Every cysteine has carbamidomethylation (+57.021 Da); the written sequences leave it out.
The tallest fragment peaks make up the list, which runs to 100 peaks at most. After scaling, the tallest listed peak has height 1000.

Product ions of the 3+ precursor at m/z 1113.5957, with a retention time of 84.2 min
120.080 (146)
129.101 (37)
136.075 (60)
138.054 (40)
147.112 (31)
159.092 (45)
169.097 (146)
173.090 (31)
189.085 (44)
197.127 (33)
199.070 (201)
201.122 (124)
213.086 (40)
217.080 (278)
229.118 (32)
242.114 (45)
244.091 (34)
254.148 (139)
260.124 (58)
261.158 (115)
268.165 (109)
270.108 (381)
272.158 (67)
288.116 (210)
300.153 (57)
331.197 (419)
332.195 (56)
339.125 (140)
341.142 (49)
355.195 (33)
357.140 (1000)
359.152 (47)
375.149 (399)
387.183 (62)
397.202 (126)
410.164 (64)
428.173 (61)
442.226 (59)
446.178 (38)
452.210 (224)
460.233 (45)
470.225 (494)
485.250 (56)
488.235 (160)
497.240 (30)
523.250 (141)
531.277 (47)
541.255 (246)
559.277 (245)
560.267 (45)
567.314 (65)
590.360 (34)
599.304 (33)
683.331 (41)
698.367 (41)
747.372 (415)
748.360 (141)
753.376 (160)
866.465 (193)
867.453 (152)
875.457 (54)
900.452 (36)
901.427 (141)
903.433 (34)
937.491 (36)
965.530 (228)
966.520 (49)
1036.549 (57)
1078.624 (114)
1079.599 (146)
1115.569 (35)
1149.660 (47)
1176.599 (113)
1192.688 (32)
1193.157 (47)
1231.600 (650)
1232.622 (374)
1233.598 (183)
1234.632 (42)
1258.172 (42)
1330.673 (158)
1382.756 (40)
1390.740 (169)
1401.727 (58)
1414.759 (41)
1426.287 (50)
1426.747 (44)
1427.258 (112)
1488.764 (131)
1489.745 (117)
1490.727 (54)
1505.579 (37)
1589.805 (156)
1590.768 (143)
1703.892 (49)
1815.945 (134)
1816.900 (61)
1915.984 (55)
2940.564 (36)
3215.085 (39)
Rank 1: DTASIAPAVEGIDALVILTSAVPQMKPGFDPSK 0.90
Formula: C149H244N36O48S; Precursor error: +5.2 ppm; Bonds covered: 15 of 32; Neutral mass: 3337.765 Da
Matched peaks:
ion	m/z
imm F	120.08
y1-H2O	129.10
y1	147.11
AP internal	169.10
TA internal	173.09
a2	189.09
VP internal	197.13
b2-H2O	199.07
SI internal	201.12
DP internal	213.09
b2	217.08
VE internal	229.12
ASI-H2O internal	254.15
a3	260.12
PAV internal	268.17
b3-H2O	270.11
ASI internal	272.16
b3	288.12
AVE internal	300.15
y3	331.20
SAVP internal	355.20
b4-H2O	357.14
b4	375.15
b5-H2O	470.23
PQMK internal	485.25
b5	488.24
a6	531.28
b6-H2O	541.26
b6	559.28
PAVEGI internal	567.31
y7	747.37
y8	875.46
y11	1231.60
y12	1330.67
y27++	1390.74
y13	1401.73
y28++	1426.29
y14	1488.76
y15	1589.81
y17	1815.95

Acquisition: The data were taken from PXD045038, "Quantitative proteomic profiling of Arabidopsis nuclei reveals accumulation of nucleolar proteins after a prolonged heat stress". The sample is from Arabidopsis thaliana. The sample: strain: Col-0; material: seedling nuclei; time: 15-day-old seedlings; medium: MS medium with 1% sucrose; extract: nuclear protein extract. Proteins were subjected to digestion with trypsin. MS used: Q Exactive Plus.